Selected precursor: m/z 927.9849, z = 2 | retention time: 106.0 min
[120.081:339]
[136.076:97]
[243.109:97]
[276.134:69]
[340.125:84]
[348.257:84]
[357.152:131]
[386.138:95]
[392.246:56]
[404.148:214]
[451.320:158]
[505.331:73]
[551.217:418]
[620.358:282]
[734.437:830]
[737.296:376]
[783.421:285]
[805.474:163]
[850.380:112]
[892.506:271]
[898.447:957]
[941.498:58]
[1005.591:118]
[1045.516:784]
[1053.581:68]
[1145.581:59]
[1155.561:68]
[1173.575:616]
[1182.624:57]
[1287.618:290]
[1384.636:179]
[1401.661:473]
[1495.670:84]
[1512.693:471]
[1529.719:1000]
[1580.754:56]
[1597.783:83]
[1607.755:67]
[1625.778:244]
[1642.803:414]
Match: (+42.01)-MTEFWLISAPGEK(+304.21)
Conf.: 99%
Modified residues: acetylation on the N-terminus and a TMTpro tag on K13
Formula: C80[13C]7H132N16[15N]2O24S
Calculated monoisotopic mass: 1853.9558 Da
Protein match: V-type proton ATPase subunit C 1 (Atp6v1c1, Q5FVI6)
Location: 1-13
Order not fixed by the main ion series: M1-E3, P10-E12
Peak identities: 451.320 (y1) | 734.437 (y4) | 805.474 (y5) | 892.506 (y6) | 1005.591 (y7) | 404.148 (b3) | 551.217 (b4) | 737.296 (b5) | 850.380 (b6) | 620.358 (y3-NH3) | 386.138 (b3-H2O) | 120.081 (imm F)

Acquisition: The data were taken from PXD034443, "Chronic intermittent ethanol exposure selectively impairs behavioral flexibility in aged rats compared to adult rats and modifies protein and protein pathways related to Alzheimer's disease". The sample is from Rattus norvegicus. The enzyme used for digestion was trypsin. Tandem mass spectra were obtained on Q Exactive HF.